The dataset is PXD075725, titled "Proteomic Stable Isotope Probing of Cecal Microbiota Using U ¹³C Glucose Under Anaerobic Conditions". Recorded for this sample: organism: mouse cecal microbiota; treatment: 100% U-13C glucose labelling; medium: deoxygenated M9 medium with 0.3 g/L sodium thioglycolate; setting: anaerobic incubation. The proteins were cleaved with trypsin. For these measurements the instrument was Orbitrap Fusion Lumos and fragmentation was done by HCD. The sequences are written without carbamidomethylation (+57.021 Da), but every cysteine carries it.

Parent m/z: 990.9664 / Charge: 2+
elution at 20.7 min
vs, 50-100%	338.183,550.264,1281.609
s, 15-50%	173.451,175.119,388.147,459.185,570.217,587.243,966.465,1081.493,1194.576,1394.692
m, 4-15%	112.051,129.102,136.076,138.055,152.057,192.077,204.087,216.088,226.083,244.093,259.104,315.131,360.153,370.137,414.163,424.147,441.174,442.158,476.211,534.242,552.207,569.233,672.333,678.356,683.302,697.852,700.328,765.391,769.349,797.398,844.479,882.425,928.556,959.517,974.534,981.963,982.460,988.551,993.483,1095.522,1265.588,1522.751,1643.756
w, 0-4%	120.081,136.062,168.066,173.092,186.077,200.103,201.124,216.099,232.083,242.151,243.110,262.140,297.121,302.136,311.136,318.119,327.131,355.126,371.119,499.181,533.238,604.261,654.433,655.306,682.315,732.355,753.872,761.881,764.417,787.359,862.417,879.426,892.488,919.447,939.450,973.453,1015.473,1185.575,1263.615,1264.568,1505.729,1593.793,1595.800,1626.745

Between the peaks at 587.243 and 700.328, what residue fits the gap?
A residue mass of 113.084, that of leucine or isoleucine (L/I), matches the observed gap of 113.085.

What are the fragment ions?
| m/z | ion |
|---|---|
| 136.076 | imm. Y |
| 175.119 | y1 |
| 200.103 | AQ internal |
| 201.124 | IS internal |
| 216.099 | NE-CO internal |
| 226.083 | NE-H2O internal |
| 242.151 | QI internal |
| 244.093 | NE internal |
| 259.104 | b3 |
| 297.121 | NEA-H2O internal |
| 315.131 | NEA internal |
| 338.183 | y2 |
| 360.153 | a4 |
| 370.137 | b4-H2O |
| 371.119 | b4-NH3 |
| 388.147 | b4 |
| 441.174 | b5-H2O |
| 442.158 | b5-NH3 |
| 459.185 | b5 |
| 533.238 | y4-NH3 |
| 550.264 | y4 |
| 569.233 | b6-H2O |
| 570.217 | b6-NH3 |
| 587.243 | b6 |
| 672.333 | a7 |
| 678.356 | y5 |
| 682.315 | b7-H2O |
| 683.302 | b7-NH3 |
| 697.852 | y12++ |
| 700.328 | b7 |
| 761.881 | y13++ |
| 765.391 | y6 |
| 769.349 | b8-H2O |
| 787.359 | b8 |
| 797.398 | y14++ |
| 879.426 | y7 |
| 882.425 | b9-H2O |
| 966.465 | y8 |
| 981.963 | p-H2O++ |
| 982.460 | p-NH3++ |
| 1015.473 | b10 |
| 1081.493 | y9 |
| 1194.576 | y10 |
| 1281.609 | y11 |
| 1394.692 | y12 |
| 1505.729 | y13-NH3 |
| 1522.751 | y13 |
| 1593.793 | y14 |
| 1643.756 | b16 |

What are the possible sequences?
SGNEAQISIDSNSKPDYR
Match probability: 99%
Next best: none in contention

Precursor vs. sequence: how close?
A theoretical m/z of 990.9665 puts the error at -0.1 ppm.

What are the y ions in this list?
y1, y2, y4, y5, y6, y7, y8, y9, y10, y11, y12, y13 and y14.